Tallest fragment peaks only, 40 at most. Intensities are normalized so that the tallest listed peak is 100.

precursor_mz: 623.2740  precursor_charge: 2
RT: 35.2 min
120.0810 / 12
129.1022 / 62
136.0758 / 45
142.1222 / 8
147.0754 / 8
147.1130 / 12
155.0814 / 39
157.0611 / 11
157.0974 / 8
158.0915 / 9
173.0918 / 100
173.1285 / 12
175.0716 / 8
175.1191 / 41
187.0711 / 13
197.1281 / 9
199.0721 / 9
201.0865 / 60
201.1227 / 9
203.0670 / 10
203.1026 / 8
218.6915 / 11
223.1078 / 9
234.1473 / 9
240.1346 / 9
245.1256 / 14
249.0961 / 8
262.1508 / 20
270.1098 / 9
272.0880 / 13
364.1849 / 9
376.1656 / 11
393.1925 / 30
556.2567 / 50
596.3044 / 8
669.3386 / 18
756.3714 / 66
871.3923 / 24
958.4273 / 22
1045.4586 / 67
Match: AESSDSLYMSR (confidence 0.99)
Modified residues: none
Calculated mass: 1244.5343 Da
Error: -0.7 ppm
Cleavages seen: 9 of 10
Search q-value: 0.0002
Order taken from the database: A1-E2
What each peak is: y1 175.12, y2 262.15, y3 393.19, y4 556.26, y5 669.34, y6 756.37, y7 871.39, y8 958.43, y9 1045.46, b2 201.09, y1-NH3 158.09, y2-NH3 245.13, y3-NH3 376.17, b3-H2O 270.11, a2 173.09, internal SS-CO 147.08, internal SS-H2O 157.06, internal SL-CO 173.13, internal SS 175.07, internal SL 201.12, internal SD 203.07, internal SLY 364.18, immonium Y 136.08

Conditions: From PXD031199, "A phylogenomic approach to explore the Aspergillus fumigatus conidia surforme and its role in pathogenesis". Trypsin shaving of the conidial surface of four Aspergillus species (A. fumigatus, A. fischeri, A. oerlinghausenensis, A. lentulus) in resting and swollen (4 h germinated) conidia. The aim is to find surface proteins unique to A. fumigatus. Three biological replicates per species. Sample conditions: material: conidial surface peptides (trypsin shaving); medium: potato dextrose agar. Protease: trypsin. Measurements were performed with Q Exactive HF as the instrument.